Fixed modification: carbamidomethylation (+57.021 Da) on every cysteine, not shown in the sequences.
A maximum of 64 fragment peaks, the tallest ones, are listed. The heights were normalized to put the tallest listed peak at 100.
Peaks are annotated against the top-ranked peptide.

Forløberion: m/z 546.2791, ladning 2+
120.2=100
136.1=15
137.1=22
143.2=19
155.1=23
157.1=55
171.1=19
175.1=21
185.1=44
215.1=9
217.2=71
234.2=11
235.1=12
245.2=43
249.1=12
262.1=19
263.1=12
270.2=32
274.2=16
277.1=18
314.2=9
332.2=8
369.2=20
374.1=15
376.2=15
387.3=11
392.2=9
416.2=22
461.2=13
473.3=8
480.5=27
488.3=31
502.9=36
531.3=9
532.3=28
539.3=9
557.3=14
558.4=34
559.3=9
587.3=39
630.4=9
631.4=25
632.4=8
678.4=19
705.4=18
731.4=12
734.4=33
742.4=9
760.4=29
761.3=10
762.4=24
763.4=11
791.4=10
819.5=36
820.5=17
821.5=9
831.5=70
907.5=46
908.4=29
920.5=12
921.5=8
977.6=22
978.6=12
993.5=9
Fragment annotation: 155.1 is y1 +K[Label:13C(6)15N(2)]; 270.2 is y2 +D; 369.2 is y3 +V; 532.3 is y4 +Y; 631.4 is y5 +V; 760.4 is y6 +E; 907.5 is y7 +F; 502.9 is y8^2 +P; 185.1 is b2 +SP; 332.2 is b3 +F; 461.2 is b4 +E; 137.1 is y1-H2O; 742.4 is y6-H2O; 314.2 is b3-H2O; 705.4 is b6-H2O; 157.1 is a2; 120.2 is immonium F; 136.1 is immonium Y; 632.4 is y5 M+1; 761.3 is y6 M+1; 908.4 is y7 M+1
What it could be:
* SPFEVYVDK[Label:13C(6)15N(2)] - 0.99
Modifications: a heavy SILAC label on K9 | Chemical formula: C45[13C]6H74N8[15N]2O16 | Mass error: +0.9 ppm | Backbone bonds with an ion: 8 of 8 | Protein's organism: Homo sapiens | Measured neutral mass: 1090.544 Da | Stretches of unproven order: none

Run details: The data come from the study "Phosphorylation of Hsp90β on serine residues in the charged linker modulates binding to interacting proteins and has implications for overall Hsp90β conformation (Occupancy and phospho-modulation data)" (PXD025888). The sample was taken from Homo sapiens. Instrument used: Orbitrap Fusion. Low-resolution MS/MS; allow 0.5 m/z on fragment masses.